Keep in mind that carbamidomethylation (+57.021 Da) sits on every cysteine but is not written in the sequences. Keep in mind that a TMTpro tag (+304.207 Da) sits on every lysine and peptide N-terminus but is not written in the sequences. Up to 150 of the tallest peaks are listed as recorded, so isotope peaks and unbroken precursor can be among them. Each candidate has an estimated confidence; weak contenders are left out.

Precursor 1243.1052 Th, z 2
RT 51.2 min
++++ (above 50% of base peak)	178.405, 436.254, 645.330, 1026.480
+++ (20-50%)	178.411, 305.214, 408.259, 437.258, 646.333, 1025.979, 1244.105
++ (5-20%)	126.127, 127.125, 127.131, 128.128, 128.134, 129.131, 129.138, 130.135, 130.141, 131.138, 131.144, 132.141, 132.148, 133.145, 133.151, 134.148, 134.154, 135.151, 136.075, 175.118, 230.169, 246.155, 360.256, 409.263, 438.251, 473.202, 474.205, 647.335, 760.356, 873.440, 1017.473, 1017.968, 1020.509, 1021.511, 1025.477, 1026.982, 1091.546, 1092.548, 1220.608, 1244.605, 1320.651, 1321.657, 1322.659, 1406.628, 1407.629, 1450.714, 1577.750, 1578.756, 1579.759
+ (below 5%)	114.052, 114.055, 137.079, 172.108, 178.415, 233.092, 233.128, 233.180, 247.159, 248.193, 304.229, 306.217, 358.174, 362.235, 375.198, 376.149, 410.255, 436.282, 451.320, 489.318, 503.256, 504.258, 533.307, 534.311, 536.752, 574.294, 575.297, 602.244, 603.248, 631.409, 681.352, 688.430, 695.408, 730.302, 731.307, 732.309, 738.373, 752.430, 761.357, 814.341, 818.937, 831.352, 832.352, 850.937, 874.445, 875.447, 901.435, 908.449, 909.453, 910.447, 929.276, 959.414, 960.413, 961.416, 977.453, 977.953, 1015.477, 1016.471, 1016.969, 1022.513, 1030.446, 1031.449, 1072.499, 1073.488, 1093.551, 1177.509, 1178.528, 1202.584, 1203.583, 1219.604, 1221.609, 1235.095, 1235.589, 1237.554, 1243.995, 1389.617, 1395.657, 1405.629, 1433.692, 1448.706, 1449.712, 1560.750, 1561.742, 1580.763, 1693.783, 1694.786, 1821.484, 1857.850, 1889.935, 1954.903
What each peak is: 436.254 is b1, 645.330 is y6, 408.259 is a1, 646.333 is y6 iso1, 437.258 is b1 iso1, 305.214 is cleaved tag, 133.151 is tag reporter, 132.148 is tag reporter, 134.154 is tag reporter, 130.141 is tag reporter, 132.141 is tag reporter, 129.131 is tag reporter, 128.134 is tag reporter, 134.148 is tag reporter, 135.151 is tag reporter, 136.075 is imm(Y), 127.131 is tag reporter, 133.145 is tag reporter, 129.138 is tag reporter, 130.135 is tag reporter, 131.144 is tag reporter, 131.138 is tag reporter, 126.127 is tag reporter, 473.202 is int. PPYD, 246.155 is y2, 1092.548 is y10 iso1, 127.125 is tag reporter, 128.128 is tag reporter, 409.263 is a1 iso1, 1025.477 is y18(2+), 1020.509 is y9, 647.335 is y6 iso2, 1091.546 is y10, 175.118 is y1, 760.356 is y7, 1321.657 is y12 iso1, 1021.511 is y9 iso1, 474.205 is int. PPYD iso1, 873.440 is y8, 1322.659 is y12 iso2, 1577.750 is y14, 1320.651 is y12, 1450.714 is y13 iso2, 908.449 is b5, 874.445 is y8 iso1, 574.294 is y5, 1448.706 is y13, 533.307 is b2, 1219.604 is y11, 1016.471 is y18-18(2+), 1449.712 is y13 iso1, 602.244 is int. PPYDE, 503.256 is y4, 909.453 is b5 iso1, 375.198 is y3, 730.302 is int. PPYDEQ, 1093.551 is y10 iso2, 376.149 is int. PYD, 761.357 is y7 iso1, 575.297 is y5 iso1, 1022.513 is y9 iso2, 358.174 is y3-17, 603.248 is int. PPYDE iso1, 875.447 is y8 iso2, 504.258 is y4 iso1, 247.159 is y2 iso1, 534.311 is b2 iso1, 1202.584 is y11-17, 1016.969 is y18-18(2+) iso1, 137.079 is imm(Y) iso1, 306.217 is cleaved tag iso1
Best candidate: MPPYDEQTQAFIDAAQEAR
Match confidence: 0.99
Next best: none
Molecular formula: C102[13C]7H166N26[15N]2O36S | Monoisotopic mass: 2484.1916 Da | Share of listed intensity explained: 59% | Cleavages seen: 16 of 18 | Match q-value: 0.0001 | Protein: Glucosidase 2 subunit beta (PRKCSH, P14314) | Protein's organism: Homo sapiens | Order not shown by the fragments: P3-D5

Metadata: The sample under study is from Homo sapiens. Proteins were proteolysed with trypsin. Spectra were acquired by HCD fragmentation; the instrument was Orbitrap Fusion Lumos.